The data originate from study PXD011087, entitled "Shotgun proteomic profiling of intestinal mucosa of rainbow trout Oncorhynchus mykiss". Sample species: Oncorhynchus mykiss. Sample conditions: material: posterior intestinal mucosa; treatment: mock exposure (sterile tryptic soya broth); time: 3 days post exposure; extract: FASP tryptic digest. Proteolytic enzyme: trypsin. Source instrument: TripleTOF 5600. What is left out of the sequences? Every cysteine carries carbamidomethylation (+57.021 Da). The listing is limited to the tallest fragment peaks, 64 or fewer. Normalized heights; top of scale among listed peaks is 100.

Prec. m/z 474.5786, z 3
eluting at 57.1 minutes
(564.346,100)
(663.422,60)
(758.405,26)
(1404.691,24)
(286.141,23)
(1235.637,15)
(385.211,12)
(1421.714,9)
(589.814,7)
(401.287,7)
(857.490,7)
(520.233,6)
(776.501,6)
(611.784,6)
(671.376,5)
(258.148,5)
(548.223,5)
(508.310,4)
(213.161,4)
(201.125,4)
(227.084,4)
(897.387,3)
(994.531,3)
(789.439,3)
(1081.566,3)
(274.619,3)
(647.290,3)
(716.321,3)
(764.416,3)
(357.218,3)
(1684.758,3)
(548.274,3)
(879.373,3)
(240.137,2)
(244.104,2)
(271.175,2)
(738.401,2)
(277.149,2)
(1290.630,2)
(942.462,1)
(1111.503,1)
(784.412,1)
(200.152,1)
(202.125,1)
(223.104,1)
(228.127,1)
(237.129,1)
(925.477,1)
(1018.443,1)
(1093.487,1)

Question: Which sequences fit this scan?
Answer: WGPSHVSYLTFK [confident]

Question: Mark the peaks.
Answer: [(244.104, "b2"), (508.310, "y4"), (589.814, "y10^2"), (671.376, "y5"), (758.405, "y6"), (994.531, "y8"), (1081.566, "y9"), (1235.637, "y11"), (1421.714, "parent")]

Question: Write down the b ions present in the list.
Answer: b2.